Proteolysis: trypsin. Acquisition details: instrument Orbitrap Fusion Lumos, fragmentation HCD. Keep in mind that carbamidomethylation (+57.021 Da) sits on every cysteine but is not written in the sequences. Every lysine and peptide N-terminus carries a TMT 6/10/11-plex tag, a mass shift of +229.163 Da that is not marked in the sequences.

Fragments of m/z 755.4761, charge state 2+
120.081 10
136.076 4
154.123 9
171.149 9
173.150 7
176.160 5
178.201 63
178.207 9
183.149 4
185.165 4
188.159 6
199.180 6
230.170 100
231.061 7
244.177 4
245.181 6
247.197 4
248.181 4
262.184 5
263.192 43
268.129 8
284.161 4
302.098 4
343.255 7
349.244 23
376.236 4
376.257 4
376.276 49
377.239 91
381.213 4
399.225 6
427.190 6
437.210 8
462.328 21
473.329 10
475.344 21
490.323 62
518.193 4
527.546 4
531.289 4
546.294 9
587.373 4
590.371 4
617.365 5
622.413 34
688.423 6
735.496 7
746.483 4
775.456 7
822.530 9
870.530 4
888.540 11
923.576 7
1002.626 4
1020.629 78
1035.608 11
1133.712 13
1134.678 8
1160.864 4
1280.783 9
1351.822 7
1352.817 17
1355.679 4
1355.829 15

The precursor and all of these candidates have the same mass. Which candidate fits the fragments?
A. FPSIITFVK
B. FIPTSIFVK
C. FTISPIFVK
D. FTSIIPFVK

Option B: FIPTSIFVK.

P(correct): 99%
Ion assignments: intact tag 230.170; b1 377.239; y7 1020.629; b2 490.323; y1 376.276; y3 622.413; a1 349.244; y2 475.344; a2 462.328; y8 1133.712; b7 1035.608; b6 888.540; imm. F 120.081; y5 822.530; internal PTSIF 546.294; b8 1134.678; y4 735.496; y6 923.576; b5 775.456; b4 688.423; internal IPTS 399.225; y7-H2O 1002.626; b3 587.373; b6-H2O 870.530